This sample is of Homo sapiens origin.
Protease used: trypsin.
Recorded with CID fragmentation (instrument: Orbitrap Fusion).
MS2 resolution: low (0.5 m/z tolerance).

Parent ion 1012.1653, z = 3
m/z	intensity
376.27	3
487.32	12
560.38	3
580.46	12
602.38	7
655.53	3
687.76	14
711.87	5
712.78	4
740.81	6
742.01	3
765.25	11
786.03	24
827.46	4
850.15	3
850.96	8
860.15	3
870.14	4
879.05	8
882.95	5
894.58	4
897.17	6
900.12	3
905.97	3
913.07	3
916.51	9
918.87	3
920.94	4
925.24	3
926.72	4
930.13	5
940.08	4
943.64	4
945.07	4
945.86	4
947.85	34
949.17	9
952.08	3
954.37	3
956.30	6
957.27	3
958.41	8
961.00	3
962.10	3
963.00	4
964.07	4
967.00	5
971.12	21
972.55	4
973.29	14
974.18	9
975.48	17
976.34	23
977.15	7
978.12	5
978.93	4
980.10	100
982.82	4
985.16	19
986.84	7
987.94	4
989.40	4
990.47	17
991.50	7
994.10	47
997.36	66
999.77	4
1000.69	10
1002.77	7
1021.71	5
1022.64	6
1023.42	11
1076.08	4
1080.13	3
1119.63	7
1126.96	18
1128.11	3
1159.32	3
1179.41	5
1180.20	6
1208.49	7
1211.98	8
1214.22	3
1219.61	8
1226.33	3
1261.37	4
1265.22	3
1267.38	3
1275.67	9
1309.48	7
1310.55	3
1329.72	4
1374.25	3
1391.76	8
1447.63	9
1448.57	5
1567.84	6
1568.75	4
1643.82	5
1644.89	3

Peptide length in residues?
A total of 25 residues.

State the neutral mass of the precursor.
3033.474 Da, obtained as 3 × (m/z − 1.00728).

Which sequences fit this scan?
C[+57.0215]LHSVGQPLTGQGEPVSQWPC[+57.0215]NPEK[+229.1629]
How sure: confident, 99%

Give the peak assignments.
376.27 (y1), 487.32 (y2-H2O or y6^2), 580.46 (y7^2), 602.38 (y3), 687.76 (y9^2), 765.25 (b7-NH3), 786.03 (y11^2), 879.05 (y13^2), 973.29 (y6), 974.18 (y6 iso1), 975.48 (b9-NH3), 1080.13 (b20^2), 1126.96 (y18^2), 1219.61 (y20^2), 1447.63 (b14-NH3), 1448.57 (b14-NH3 iso1)

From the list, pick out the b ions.
b20.

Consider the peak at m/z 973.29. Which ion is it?
The peak at m/z 973.29 is y6: the last 6 residues (PCNPEK), charge 1+.

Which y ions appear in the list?
y1, y3, y6, y7, y9, y11, y13, y18 and y20.

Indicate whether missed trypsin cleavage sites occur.
No, none.